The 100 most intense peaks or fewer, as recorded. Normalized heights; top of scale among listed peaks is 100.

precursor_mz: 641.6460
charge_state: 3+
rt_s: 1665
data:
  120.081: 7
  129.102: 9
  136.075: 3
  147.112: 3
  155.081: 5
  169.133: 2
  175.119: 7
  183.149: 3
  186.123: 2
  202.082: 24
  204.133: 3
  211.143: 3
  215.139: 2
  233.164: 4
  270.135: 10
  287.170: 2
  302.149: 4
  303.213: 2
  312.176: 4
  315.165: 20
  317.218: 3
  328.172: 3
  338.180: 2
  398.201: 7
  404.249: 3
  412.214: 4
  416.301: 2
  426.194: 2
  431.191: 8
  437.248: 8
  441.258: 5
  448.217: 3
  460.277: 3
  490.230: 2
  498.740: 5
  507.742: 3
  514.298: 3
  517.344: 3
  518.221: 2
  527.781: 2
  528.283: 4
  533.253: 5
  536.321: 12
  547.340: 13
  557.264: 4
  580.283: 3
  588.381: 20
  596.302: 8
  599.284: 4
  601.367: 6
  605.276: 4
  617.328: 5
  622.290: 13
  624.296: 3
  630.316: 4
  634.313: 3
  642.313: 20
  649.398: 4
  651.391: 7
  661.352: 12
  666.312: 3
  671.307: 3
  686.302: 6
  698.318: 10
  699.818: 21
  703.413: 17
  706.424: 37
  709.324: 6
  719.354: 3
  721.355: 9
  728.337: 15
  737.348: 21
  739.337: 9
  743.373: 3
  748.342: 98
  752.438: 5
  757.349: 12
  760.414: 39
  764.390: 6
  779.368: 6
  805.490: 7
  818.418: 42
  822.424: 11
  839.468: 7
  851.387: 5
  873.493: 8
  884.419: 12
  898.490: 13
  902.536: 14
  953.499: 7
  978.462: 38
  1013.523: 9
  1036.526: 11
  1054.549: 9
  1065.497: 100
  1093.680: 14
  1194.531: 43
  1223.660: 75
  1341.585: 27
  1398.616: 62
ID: SNLLPGFESC[Carbamidomethyl]DDATIKR
Probability correct: 0.99
Other possibilities: none found
PTMs: carbamidomethylation on C10
Precursor error: -2.2 ppm
Observed mass: 1921.916 Da
Order taken from the database: S1-N2, C10-D11
Labelled peaks: imm(F) 120.081 | internal PG 155.081 | y1 175.119 | internal LP-28 183.149 | b2 202.082 | internal LP 211.143 | internal TI 215.139 | a3 287.170 | internal PGF 302.149 | y2 303.213 | b3 315.165 | y3 416.301 | internal PGFE 431.191 | y4 517.344 | internal PGFES 518.221 | y9^2 533.253 | y5 588.381 | y11^2 671.307 | y12^2 699.818 | y6 703.413 | y13-18^2 739.337 | y13^2 748.342 | y8 978.462 | y9 1065.497 | y10 1194.531 | y12 1398.616

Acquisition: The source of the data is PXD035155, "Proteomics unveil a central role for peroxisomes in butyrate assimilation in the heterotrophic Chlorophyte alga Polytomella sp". organism=Polytomella sp. SAG 198.80. Experimental condition: strain: SAG 198.80; material: cells; medium: HBP medium with butyrate (1 gC/L); time: exponential growth phase. Proteins were proteolysed with trypsin. The instrument used was Q Exactive HF.